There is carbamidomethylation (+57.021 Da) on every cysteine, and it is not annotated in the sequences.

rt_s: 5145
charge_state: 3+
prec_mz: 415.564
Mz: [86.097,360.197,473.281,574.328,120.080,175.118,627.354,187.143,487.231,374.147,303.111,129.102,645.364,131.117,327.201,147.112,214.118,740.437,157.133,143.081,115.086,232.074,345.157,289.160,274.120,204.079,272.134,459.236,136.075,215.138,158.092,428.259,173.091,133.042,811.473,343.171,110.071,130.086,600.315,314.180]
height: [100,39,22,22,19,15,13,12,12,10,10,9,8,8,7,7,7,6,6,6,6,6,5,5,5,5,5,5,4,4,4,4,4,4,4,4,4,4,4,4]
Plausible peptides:
1. LCAAALATLANR, 0.99
Chemical formula: C52H93N17O16S | Share of listed intensity explained: 85% | Protein match: Phosphotransferase (LOC115594786, A0A671VAU4) | Protein positions: 378-389 | Protein's organism: Sparus aurata | Observed mass: 1243.670 Da
Peak identities:
  86.097 imm L/I
  115.086 int AA-CO
  133.042 imm C(cam)
  143.081 int AA
  158.092 y1-NH3
  173.091 int AT
  175.118 y1
  187.143 int TL-CO
  204.079 int CA-CO
  214.118 int AAA
  215.138 int TL
  232.074 int CA
  272.134 y2-NH3
  274.120 b2
  289.160 y2
  303.111 int CAA
  314.180 y6-H2O++
  327.201 int AAAL
  343.171 y3-NH3
  345.157 b3
  360.197 y3
  374.147 int CAAA
  459.236 a5
  473.281 y4
  487.231 b5
  574.328 y5
  600.315 b6
  627.354 y6-H2O
  645.364 y6
  740.437 y7-H2O
  811.473 y8-H2O

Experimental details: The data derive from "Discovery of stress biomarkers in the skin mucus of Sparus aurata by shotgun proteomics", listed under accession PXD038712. The sample material stems from Sparus aurata. Sample details: material: skin mucus; treatment: hypoxia. The digest was prepared with trypsin. Acquisition instrument: Q Exactive.